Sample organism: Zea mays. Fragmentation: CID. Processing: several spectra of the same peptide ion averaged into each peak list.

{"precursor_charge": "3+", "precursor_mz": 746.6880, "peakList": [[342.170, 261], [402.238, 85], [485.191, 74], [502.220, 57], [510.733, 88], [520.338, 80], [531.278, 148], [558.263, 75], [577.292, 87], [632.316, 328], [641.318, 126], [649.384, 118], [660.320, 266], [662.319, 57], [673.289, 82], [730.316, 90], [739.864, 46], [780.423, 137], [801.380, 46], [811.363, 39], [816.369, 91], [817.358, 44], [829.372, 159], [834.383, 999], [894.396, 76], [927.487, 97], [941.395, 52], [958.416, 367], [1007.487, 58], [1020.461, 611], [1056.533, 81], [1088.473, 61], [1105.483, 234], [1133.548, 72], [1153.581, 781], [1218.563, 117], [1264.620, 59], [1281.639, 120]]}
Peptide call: AAGMNLDGVEFLWSSEEINR
P(correct): 0.99
PTMs: none
Theoretical neutral mass: 2237.0423 Da
Intensity explained: 58%
Bonds covered: 11 of 19
Stretches of unproven order: A1-L6, I18-R20
Annotated peaks: {"834.383": "y7", "1020.461": "y8", "958.416": "b10", "660.320": "y5", "1105.483": "b11", "829.372": "b9", "531.278": "y4", "1218.563": "b12", "816.369": "y7-18", "730.316": "b8", "510.733": "y8^2", "402.238": "y3", "673.289": "b7", "558.263": "b6", "1133.548": "y9", "502.220": "y8-17^2", "941.395": "b10-17", "801.380": "a9", "817.358": "y7-17", "811.363": "b9-18"}